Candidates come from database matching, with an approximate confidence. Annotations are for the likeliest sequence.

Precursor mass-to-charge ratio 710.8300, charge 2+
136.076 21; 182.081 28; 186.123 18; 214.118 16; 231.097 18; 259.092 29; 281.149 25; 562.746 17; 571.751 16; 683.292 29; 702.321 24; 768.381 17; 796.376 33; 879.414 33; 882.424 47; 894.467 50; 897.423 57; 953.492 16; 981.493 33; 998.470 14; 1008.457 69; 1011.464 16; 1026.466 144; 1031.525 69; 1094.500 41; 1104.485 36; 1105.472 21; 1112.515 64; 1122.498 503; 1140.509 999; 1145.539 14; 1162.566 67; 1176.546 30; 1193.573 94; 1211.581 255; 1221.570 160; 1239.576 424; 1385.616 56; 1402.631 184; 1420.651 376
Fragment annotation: 182.08 is y1 | 281.15 is y2 | 894.47 is y7 | 1031.53 is y8 | 1162.57 is y9 | 259.09 is b2 | 683.29 is b5 | 796.38 is b6 | 897.42 is b7 | 1026.47 is b8 | 1140.51 is b9 | 1239.58 is b10 | 1145.54 is y9-17 | 879.41 is b7-18 | 1008.46 is b8-18 | 1122.50 is b9-18 | 1221.57 is b10-18 | 231.10 is a2 | 768.38 is a6 | 998.47 is a8 | 1112.52 is a9 | 1211.58 is a10 | 702.32 is parent-17^2 | 1420.65 is parent | 186.12 is NV-28 internal | 214.12 is NV internal | 136.08 is immonium Y
Proposed sequence: EEMHRLTENVY
Probability correct: 99%
Modifications: none | Elemental formula: C60H93N17O21S | Cleavages seen: 9 of 10 | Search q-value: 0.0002 | From protein: BAR/IMD domain-containing adapter protein 2 (BAIAP2, Q9UQB8) | Organism: Homo sapiens | Neutral mass: 1419.645 Da | Order taken from the database: none

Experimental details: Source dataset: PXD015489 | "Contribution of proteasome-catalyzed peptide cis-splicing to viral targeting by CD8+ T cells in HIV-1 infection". The specimen is from Homo sapiens. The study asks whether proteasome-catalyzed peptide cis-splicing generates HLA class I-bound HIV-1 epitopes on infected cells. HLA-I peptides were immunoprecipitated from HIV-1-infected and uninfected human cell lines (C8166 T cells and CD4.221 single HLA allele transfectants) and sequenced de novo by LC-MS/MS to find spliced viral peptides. Conditions of this sample: strain: C8166; material: T cell line cells; treatment: uninfected; extract: HLA class I-bound peptides (W6/32 immunoprecipitation). Enzyme: none (no digestion step). Spectra from Orbitrap Fusion Lumos.